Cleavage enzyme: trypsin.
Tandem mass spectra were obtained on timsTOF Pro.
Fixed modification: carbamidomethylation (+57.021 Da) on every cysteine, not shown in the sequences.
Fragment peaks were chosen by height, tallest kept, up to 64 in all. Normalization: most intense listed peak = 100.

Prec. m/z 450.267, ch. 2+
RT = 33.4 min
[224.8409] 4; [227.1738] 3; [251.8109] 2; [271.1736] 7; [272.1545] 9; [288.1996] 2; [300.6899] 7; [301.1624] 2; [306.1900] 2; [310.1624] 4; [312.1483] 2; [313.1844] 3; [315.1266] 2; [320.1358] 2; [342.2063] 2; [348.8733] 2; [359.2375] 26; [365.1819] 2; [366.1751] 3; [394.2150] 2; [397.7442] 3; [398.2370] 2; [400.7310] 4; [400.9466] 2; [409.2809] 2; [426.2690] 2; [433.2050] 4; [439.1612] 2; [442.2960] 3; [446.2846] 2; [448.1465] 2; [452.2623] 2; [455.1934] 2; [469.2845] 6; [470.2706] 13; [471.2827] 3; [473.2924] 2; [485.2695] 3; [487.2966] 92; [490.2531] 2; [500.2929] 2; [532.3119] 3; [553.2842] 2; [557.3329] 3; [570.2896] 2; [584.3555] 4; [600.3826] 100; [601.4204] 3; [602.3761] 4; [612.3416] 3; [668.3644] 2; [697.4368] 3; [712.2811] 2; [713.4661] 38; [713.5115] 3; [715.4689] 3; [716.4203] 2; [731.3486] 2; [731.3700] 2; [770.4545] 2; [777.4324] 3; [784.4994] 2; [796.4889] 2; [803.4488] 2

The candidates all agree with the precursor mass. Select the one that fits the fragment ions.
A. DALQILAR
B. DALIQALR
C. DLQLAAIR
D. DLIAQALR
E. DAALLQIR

B = DALIQALR. b and y ions with a match: 5 for A, 8 for B, 4 for C, 6 for D and 4 for E.

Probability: 99%
Interpreted peaks: y2 = 288.1996 | y3 = 359.2375 | y4 = 487.2966 | y5 = 600.3826 | y5^2+ = 300.6899 | y6 = 713.4661 | y7 = 784.4994 | b6 = 612.3416 | y2-NH3 = 271.1736 | y3-NH3 = 342.2063 | y4-H2O = 469.2845 | y4-NH3 = 470.2706 | a3 = 272.1545 | internal LI = 227.1738 | internal IQA = 313.1844 | internal ALIQ = 426.2690